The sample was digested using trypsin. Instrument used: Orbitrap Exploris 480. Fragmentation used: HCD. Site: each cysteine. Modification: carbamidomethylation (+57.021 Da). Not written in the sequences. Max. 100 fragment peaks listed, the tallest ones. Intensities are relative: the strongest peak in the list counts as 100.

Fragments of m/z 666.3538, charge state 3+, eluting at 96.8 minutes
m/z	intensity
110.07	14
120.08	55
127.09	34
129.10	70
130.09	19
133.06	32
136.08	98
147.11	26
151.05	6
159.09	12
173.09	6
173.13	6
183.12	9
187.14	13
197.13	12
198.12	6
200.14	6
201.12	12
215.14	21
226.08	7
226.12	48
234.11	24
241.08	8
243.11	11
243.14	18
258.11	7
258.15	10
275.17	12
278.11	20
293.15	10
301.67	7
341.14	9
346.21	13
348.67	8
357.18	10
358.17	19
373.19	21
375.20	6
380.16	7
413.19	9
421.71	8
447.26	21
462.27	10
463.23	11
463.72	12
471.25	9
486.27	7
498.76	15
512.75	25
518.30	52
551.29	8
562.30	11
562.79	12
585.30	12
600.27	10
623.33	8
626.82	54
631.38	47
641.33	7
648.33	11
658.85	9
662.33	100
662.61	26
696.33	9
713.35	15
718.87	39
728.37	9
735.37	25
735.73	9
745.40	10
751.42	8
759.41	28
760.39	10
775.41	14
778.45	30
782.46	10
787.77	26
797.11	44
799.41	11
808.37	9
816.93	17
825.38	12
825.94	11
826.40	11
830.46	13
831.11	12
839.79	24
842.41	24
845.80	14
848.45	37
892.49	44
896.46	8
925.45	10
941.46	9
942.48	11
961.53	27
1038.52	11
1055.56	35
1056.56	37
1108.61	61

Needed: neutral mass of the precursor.
1996.040 Da [(m/z − 1.00728) × 3].

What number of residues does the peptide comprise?
It has 18 residues.

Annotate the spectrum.
mz,ion
133.06,y1 +N
234.11,y2 +T
201.12,b2 +SL
486.27,b4 +RE
623.33,b5 +H
925.45,b8 +MGN
463.23,b8++
512.75,b9++ +V
562.30,b10++ +V
626.82,b11++ +E
662.33,b12++ +A
718.87,b13++ +L
775.41,b14++ +I
825.94,b15++ +T
183.12,b2-H2O
816.93,b15-H2O++
173.13,a2
110.07,imm. H
463.72,b8++ M+1

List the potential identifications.
- SLREHMGNVVEALITLTN | 99%

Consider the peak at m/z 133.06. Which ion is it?
m/z 133.06 is assigned as y1, that is, the last residue (N), charge 1+.

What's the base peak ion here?
The ion at m/z 662.33 is b12++, corresponding to the first 12 residues (SLREHMGNVVEA), charge 2+.

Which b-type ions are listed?
b2, b4, b5, b8, b9, b10, b11, b12, b13, b14 and b15.

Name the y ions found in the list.
y1 and y2.